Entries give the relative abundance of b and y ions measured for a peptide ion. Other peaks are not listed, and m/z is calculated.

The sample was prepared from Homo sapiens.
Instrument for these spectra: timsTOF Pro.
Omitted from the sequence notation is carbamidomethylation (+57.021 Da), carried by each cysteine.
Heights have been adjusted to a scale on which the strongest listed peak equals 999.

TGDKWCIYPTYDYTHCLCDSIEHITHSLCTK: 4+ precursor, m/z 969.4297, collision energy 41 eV
1096.557 ... 999 = y(9)
274.103 ... 968 = b(3)
548.782 ... 968 = y(9)^2
402.198 ... 722 = b(4)
951.412 ... 707 = b(15)^2
1327.078 ... 615 = y(21)^2
608.307 ... 599 = y(5)
1188.032 ... 599 = y(19)^2
408.191 ... 584 = y(3)
745.366 ... 584 = y(6)
1055.977 ... 584 = y(17)^2
907.432 ... 569 = y(15)^2
588.278 ... 476 = b(5)
1225.498 ... 415 = b(19)^2
861.392 ... 384 = b(7)
748.308 ... 323 = b(6)
1426.128 ... 323 = y(23)^2
846.414 ... 154 = y(7)
1024.456 ... 154 = b(8)

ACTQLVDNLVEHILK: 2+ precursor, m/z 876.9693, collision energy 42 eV
260.197 ... 999 = y(2)
673.334 ... 824 = b(6)
574.265 ... 727 = b(5)
965.578 ... 657 = y(8)
510.340 ... 570 = y(4)
232.075 ... 543 = b(2)
738.451 ... 535 = y(6)
333.123 ... 456 = b(3)
639.382 ... 456 = y(5)
461.181 ... 421 = b(4)
373.281 ... 403 = y(3)
1420.816 ... 394 = y(12)
1080.605 ... 350 = y(9)
1179.673 ... 333 = y(10)
1380.658 ... 333 = b(12)
1243.599 ... 254 = b(11)
851.535 ... 245 = y(7)
788.361 ... 228 = b(7)
1015.488 ... 210 = b(9)
902.404 ... 88 = b(8)

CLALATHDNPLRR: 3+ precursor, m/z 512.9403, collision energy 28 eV
632.349 ... 999 = y(11)^2
596.831 ... 564 = y(10)^2
540.289 ... 468 = y(9)^2
655.400 ... 412 = y(5)
345.159 ... 409 = b(3)
541.357 ... 300 = y(4)
274.122 ... 293 = b(2)
504.770 ... 224 = y(8)^2
328.204 ... 214 = y(5)^2
385.717 ... 178 = y(6)^2
458.243 ... 152 = b(4)
630.328 ... 145 = b(6)
444.304 ... 115 = y(3)
688.891 ... 96 = y(12)^2
454.246 ... 82 = y(7)^2
498.732 ... 73 = b(9)^2
1008.533 ... 36 = y(8)

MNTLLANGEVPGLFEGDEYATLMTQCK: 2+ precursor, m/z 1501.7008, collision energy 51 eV
536.250 ... 999 = y(4)
1043.519 ... 985 = b(10)
347.138 ... 888 = b(3)
644.344 ... 721 = b(6)
435.202 ... 708 = y(3)
667.290 ... 694 = y(5)
758.387 ... 666 = b(7)
1416.613 ... 555 = y(12)
944.451 ... 500 = b(9)
780.374 ... 444 = y(6)
1244.565 ... 402 = y(10)
573.307 ... 347 = b(5)
881.422 ... 333 = y(7)
1197.593 ... 319 = b(12)
952.459 ... 305 = y(8)
1115.522 ... 305 = y(9)
1310.677 ... 278 = b(13)
460.222 ... 153 = b(4)
1140.572 ... 153 = b(11)
307.143 ... 139 = y(2)
815.408 ... 139 = b(8)

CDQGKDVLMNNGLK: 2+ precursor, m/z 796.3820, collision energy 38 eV
260.197 ... 999 = y(2)
276.065 ... 673 = b(2)
676.345 ... 583 = y(6)
1003.524 ... 583 = y(9)
317.218 ... 544 = y(3)
404.123 ... 485 = b(3)
704.267 ... 485 = b(6)
545.304 ... 247 = y(5)
1445.651 ... 247 = b(13)
461.145 ... 237 = b(4)
589.240 ... 237 = b(5)
1047.460 ... 237 = b(9)
431.261 ... 218 = y(4)
888.497 ... 208 = y(8)
1188.641 ... 198 = y(11)
789.429 ... 119 = y(7)
1332.567 ... 109 = b(12)
803.335 ... 99 = b(7)
916.419 ... 99 = b(8)

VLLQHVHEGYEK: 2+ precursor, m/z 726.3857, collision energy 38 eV
213.160 ... 999 = b(2)
496.240 ... 513 = y(4)
762.342 ... 508 = y(6)
1176.616 ... 464 = b(10)
439.219 ... 447 = y(3)
956.531 ... 381 = b(8)
326.244 ... 342 = b(3)
591.361 ... 320 = b(5)
690.430 ... 292 = b(6)
1126.528 ... 281 = y(9)
861.410 ... 276 = y(7)
454.302 ... 260 = b(4)
276.155 ... 215 = y(2)
625.283 ... 204 = y(5)
1013.553 ... 204 = b(9)
998.469 ... 132 = y(8)
1305.659 ... 121 = b(11)
827.489 ... 116 = b(7)
1239.612 ... 55 = y(10)